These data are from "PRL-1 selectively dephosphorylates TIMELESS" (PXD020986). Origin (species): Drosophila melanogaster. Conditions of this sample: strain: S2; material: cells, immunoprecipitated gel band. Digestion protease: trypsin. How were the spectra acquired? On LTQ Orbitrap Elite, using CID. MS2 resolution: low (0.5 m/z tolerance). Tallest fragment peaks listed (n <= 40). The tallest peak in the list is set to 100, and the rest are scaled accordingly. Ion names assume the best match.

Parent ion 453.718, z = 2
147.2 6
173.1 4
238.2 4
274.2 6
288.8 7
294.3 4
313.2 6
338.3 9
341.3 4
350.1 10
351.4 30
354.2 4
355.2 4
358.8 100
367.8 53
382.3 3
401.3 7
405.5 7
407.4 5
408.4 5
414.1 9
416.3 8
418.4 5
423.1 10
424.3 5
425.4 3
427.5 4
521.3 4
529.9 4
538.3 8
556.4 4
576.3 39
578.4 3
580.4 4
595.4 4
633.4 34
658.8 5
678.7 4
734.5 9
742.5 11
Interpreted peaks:
147.2 y1
173.1 b2
274.2 b3
288.8 y5^2+
294.3 y2
313.2 b4-H2O
351.4 y3
358.8 y7-H2O^2+
367.8 y7^2+
416.3 y8-H2O^2+
538.3 b6-H2O
556.4 b6
576.3 y5
595.4 b7-H2O
633.4 y6
734.5 y7
742.5 b8-H2O
Best hit: GDTGPQGFK (99%)
Monoisotopic mass: 905.4243 Da
Cleavages seen: 6 of 8
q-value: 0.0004
Precursor neutral mass: 905.421 Da
Residues the ladder does not order: G1-D2, P5-Q6